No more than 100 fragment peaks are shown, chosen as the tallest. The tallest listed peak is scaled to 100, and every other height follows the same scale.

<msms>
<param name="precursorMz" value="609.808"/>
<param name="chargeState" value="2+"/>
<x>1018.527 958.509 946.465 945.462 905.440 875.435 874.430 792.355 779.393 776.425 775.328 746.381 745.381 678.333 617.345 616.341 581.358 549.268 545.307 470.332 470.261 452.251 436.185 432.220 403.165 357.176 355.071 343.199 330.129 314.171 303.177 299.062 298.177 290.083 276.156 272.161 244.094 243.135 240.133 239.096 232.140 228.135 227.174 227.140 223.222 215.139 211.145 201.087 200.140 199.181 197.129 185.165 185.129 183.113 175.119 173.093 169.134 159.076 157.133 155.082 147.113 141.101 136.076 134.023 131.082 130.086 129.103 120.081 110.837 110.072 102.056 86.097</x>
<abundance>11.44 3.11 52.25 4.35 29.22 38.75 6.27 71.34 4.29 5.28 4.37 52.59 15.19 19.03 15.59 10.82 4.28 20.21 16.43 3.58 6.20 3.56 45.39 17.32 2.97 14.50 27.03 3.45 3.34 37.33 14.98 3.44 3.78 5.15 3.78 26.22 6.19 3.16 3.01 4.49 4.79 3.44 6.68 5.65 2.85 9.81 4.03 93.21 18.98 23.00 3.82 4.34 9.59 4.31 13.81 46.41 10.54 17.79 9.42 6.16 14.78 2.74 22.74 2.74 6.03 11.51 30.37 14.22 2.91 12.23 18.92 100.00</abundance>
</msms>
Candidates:
  AELINEIC(cam)EK: 99%
Mods: carbamidomethylation on C8 | Bond coverage: 7 of 9 | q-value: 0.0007 | Species: Verticillium dahliae | Termini: one end was not made by the enzyme | Order not shown by the fragments: A1-E2, N5-E6
Peak assignments: {"86.097": "imm L/I", "201.087": "b2+", "792.355": "y6+", "173.093": "a2+", "436.185": "y3+", "314.171": "b3+", "129.103": "y1-H2O+", "905.440": "y7+", "199.181": "int. LI-CO", "549.268": "y4+", "200.140": "int. IN-CO", "102.056": "imm E", "147.113": "y1+", "357.176": "int. INE", "130.086": "y1-NH3+", "1018.527": "y8+", "215.139": "int. EL-CO", "227.174": "int. LI", "470.261": "int. ELIN", "244.094": "int. NE", "290.083": "int. C(cam)E", "775.328": "y6-NH3+", "276.156": "y2+", "228.135": "int. IN", "243.135": "int. EL", "403.165": "int. EIC(cam)"}

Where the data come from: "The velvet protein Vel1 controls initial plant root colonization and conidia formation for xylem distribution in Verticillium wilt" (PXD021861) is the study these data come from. Species of origin: Verticillium dahliae JR2. The sample: strain: JR2; material: mycelium; medium: potato dextrose medium; time: 72 h growth; extract: GFP-Trap affinity pull-down. Protein cleavage by trypsin. Acquisition was done on Q Exactive HF. Charge deconvolution was applied to those fragments whose charge was readable.